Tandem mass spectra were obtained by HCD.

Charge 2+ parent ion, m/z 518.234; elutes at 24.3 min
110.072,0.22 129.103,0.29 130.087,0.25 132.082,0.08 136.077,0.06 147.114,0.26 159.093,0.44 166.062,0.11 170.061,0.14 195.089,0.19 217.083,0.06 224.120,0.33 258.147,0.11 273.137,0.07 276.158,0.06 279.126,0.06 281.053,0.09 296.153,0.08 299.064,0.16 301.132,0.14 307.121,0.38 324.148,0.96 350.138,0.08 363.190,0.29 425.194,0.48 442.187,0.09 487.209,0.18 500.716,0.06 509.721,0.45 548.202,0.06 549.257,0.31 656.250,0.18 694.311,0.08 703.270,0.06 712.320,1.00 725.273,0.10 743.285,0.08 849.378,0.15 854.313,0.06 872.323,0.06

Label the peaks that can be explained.
Imm-H at 110.072; y1-H2O+ at 129.103; y1-NH3+ at 130.087; Imm-Y at 136.077; y1+ at 147.114; Imm-W at 159.093; int. ES at 217.083; y2-H2O+ at 258.147; int. HY-CO at 273.137; y2+ at 276.158; a2+ at 296.153; int. HY at 301.132; b2+ at 324.148; int. YGE at 350.138; y3+ at 363.190; y7++ at 425.194; b3+ at 487.209; p-NH3++ at 509.721; y5+ at 549.257; y6-H2O+ at 694.311; y6+ at 712.320; y7+ at 849.378

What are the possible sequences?
  WHYGESEK (prob. 99%)

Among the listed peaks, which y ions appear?
y1, y2, y3, y5, y6 and y7.